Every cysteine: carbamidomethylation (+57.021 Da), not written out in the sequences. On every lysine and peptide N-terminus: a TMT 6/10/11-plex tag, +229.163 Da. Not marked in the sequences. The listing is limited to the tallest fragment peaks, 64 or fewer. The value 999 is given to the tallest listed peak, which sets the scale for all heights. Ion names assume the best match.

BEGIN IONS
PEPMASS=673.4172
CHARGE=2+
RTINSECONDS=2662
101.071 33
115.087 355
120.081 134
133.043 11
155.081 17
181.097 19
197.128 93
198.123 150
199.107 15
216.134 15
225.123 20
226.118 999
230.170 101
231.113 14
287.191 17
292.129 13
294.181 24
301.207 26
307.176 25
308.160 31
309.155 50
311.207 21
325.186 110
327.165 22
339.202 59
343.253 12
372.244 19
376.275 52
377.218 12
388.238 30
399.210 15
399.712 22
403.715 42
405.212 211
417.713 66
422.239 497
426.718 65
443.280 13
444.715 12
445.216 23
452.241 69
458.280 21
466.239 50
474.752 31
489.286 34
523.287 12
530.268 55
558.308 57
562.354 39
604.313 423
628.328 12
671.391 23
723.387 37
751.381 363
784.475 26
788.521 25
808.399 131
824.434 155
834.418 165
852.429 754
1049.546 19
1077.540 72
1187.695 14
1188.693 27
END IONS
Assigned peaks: 230.17: whole tag, 558.31: b4, 376.28: y1, 562.35: y2, 784.48: b6, 301.21: b1, 788.52: y4, 671.39: b5, 372.24: b2, 443.28: b3
Interpretation: AAADLIWK, strong
Molecular formula: C58[13C]8H106N12[15N]2O15
Precursor mass error: +2.0 ppm
Intensity explained: 6%
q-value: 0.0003

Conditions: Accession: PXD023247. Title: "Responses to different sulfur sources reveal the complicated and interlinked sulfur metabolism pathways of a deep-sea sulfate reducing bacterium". Source species: Oceanidesulfovibrio marinus. Conditions of this sample: run type: fraction series; strain: CS1; material: cells. Digest: trypsin. Instrument = Q Exactive Plus; fragmentation = HCD.